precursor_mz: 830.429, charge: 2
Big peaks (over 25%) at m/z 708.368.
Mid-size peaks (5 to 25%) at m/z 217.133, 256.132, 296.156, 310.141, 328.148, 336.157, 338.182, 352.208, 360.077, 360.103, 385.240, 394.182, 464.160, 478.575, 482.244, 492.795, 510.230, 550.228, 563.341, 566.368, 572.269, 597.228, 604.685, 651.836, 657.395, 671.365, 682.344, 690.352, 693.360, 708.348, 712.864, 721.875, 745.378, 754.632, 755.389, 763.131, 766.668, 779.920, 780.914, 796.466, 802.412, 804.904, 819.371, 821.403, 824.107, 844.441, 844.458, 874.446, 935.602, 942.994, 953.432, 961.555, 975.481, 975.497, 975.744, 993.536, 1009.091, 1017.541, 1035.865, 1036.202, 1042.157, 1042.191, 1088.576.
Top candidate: MIPTEIMVVDIDQR
Est. probability: 90%
Runners-up: none
Chemical formula: C71H122N18O23S2
Theoretical neutral mass: 1658.8372 Da
Bond coverage: 5 of 13
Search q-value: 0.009
Species: Candidatus Lokiarchaeum
Precursor neutral mass: 1658.843 Da
Order not fixed by the main ion series: M1-I2, P3-E5, V9-R14
Fragment ions: a2 (217.133), b5 (572.269), y12^2+ (708.368), y6 (745.378), y7 (844.458), y8 (975.497), y9 (1088.576)

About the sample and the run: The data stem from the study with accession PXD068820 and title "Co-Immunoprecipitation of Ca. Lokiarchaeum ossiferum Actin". Source species: Candidatus Lokiarchaeum ossiferum. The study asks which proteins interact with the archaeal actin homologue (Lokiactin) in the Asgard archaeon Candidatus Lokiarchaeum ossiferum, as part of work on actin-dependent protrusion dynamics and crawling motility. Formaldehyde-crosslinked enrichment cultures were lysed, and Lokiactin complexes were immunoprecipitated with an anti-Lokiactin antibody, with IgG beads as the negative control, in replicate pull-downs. Mild formaldehyde crosslinking, detergent lysis, anti-Lokiactin or IgG magnetic-bead IP; on-bead LysC/trypsin digestion, C18 StageTips; nanoLC (Aurora C18, 60 min gradient) on timsTOF HT in DDA-PASEF mode; FragPipe label-free quantification. Recorded for this sample: material: formaldehyde-crosslinked cell lysate; treatment: anti-Lokiactin antibody pull-down; extract: immunoprecipitation, on-bead digest. The enzyme used for digestion was trypsin. Spectra were acquired on timsTOF HT.